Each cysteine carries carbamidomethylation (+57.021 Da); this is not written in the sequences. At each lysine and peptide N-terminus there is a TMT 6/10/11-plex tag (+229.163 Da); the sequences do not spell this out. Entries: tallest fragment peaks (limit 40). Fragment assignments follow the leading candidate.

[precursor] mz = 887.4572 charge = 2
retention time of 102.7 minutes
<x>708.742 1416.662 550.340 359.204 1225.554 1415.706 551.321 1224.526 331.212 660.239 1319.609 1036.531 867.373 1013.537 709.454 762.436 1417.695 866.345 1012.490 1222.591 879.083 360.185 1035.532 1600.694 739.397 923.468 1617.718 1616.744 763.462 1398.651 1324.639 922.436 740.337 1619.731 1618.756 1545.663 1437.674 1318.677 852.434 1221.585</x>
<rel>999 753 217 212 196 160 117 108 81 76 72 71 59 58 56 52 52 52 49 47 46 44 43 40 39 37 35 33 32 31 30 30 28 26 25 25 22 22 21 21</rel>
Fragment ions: 550.34: y4 | 762.44: y6 +PD | 922.44: y7 +C | 1035.53: y8 +L | 1221.59: y10 +GE | 1318.68: y11 +P | 1415.71: y12 +P | 359.20: b1 +E | 739.40: b5 | 852.43: b6 +L | 1012.49: b7 +C | 1398.65: y12-NH3 | 331.21: a1
Peptide matches:
#1 EPPGELCPDVLYR	99%
Elemental formula: C76[13C]4H125N18[15N]O24S | Backbone bonds with an ion: 7 of 12 | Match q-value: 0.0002 | Protein: Protein misato homolog 1 (MSTO1, Q9BUK6) | Observed mass: 1772.900 Da

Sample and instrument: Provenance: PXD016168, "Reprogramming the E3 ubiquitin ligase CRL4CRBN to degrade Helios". Sampled organism(s): Homo sapiens. Protein cleavage by trypsin. Tandem mass spectra were obtained on Orbitrap Fusion Lumos by means of CID fragmentation.